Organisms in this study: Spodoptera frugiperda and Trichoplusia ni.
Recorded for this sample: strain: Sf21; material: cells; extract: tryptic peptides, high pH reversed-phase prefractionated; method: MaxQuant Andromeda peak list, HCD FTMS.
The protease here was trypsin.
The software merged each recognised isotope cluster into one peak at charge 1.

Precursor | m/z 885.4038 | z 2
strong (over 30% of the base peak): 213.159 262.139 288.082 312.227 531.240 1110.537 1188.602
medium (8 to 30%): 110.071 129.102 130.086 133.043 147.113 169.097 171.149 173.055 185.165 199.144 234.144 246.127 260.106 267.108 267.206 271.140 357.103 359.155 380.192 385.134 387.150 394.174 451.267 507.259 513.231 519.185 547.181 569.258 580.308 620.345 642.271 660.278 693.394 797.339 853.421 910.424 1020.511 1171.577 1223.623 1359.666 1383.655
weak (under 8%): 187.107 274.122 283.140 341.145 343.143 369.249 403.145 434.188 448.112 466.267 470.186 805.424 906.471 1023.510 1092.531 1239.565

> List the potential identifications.
N(+0.98)GDVC(+57.02)ISILHEPGDDK
Est. probability: 98%

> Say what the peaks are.
147.113 y1
262.139 y2
434.188 y4
531.240 y5
797.339 y7
910.424 y8
1023.510 y9
1223.623 y11
1383.655 y12
173.055 b2
288.082 b3
387.150 b4
547.181 b5
1239.565 b11
129.102 y1-H2O
130.086 y1-NH3
359.155 y3-H2O
513.231 y5-H2O
642.271 y6-H2O
519.185 a5
246.127 int(C(+57.02)I-CO)
260.106 int(VC(+57.02))
267.108 int(HE)
274.122 int(C(+57.02)I)
380.192 int(LHE)
385.134 int(PGDD)
451.267 int(SILH)
110.071 immonium H
133.043 immonium C(cam)

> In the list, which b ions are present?
b2, b3, b4, b5 and b11.